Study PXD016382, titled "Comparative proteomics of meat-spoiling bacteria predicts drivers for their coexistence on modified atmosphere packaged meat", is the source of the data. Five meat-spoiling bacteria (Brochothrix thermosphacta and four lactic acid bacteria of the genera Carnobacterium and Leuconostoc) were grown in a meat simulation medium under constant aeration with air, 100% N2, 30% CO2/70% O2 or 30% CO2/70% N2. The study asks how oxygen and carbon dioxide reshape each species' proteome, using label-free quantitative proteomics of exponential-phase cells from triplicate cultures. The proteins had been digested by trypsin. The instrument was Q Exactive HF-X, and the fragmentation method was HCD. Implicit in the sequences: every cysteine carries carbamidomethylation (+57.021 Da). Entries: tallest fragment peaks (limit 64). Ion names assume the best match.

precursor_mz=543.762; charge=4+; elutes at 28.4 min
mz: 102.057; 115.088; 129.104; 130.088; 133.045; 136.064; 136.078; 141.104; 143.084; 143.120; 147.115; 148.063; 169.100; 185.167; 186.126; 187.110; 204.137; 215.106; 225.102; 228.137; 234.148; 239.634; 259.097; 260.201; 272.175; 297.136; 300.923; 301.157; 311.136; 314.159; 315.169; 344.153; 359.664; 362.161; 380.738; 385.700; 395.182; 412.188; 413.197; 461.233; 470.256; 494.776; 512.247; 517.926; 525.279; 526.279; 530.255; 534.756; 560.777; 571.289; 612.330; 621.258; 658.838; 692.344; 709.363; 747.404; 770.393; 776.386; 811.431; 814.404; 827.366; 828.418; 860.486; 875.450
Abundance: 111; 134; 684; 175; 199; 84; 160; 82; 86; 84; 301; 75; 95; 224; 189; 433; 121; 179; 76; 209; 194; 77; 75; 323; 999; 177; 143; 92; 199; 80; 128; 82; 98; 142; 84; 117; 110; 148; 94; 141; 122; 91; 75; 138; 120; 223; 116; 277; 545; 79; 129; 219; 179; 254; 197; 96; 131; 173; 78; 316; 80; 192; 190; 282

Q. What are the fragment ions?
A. 129.104 -> y1-H2O, 147.115 -> y1, 692.344 -> y12++, 621.258 -> b5, 311.136 -> b5++, 133.045 -> immonium C(cam), 234.148 -> y2, 130.088 -> y1-NH3, 776.386 -> y14++, 136.078 -> immonium Y, 362.161 -> b3, 461.233 -> b4, 517.926 -> y14+++, 612.330 -> y11++, 315.169 -> internal-GKE, 102.057 -> immonium E, 395.182 -> b7++, 359.664 -> b6++, 301.157 -> internal-DGK, 380.738 -> y7++, 344.153 -> b3-H2O, 225.102 -> b2

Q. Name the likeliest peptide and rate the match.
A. SHHVCPACGQYDGKEVISK (confident, 99%)